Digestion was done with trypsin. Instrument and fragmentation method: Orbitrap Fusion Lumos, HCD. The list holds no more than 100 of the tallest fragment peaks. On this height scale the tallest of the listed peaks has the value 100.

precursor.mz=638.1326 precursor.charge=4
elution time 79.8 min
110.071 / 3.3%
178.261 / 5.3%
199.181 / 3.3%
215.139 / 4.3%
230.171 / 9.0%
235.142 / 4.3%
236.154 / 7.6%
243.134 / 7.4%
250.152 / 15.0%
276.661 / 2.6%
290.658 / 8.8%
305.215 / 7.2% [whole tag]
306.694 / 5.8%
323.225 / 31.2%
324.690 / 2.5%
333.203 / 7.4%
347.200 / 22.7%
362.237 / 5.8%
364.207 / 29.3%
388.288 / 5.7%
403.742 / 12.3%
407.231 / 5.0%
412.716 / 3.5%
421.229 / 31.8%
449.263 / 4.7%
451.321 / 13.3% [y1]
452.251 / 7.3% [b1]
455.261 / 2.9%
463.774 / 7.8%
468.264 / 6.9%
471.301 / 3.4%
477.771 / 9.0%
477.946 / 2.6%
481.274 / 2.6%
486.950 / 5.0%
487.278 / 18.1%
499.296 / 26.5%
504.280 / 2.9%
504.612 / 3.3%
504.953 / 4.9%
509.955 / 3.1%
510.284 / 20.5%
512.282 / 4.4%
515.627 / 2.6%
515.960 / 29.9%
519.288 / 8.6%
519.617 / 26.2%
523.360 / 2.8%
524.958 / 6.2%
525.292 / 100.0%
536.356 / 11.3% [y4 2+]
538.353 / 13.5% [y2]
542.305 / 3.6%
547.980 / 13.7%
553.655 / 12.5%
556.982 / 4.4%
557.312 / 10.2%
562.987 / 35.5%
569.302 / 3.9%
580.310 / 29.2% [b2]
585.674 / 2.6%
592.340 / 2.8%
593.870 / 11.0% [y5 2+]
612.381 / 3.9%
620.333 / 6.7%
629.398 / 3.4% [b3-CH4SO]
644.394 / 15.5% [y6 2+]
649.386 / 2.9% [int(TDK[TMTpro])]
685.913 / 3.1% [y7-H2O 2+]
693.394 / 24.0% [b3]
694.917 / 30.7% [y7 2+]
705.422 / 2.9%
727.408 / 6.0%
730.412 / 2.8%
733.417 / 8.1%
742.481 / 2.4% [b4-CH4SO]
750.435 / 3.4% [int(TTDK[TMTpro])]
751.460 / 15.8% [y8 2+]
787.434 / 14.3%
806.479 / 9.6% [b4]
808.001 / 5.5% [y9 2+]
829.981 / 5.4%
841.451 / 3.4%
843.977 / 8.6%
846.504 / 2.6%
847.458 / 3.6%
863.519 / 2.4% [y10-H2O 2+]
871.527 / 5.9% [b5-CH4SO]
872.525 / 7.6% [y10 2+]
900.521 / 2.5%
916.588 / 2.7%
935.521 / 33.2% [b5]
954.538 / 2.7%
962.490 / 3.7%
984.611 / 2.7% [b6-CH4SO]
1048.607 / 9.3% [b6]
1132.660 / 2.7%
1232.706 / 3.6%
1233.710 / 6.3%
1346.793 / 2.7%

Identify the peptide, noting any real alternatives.
[TMTpro]-M[Oxidation]QLLEIITTDK[TMTpro]TSK[TMTpro]
Est. probability: 99%

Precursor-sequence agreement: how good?
Theoretical m/z 638.1315; mass error +1.8 ppm.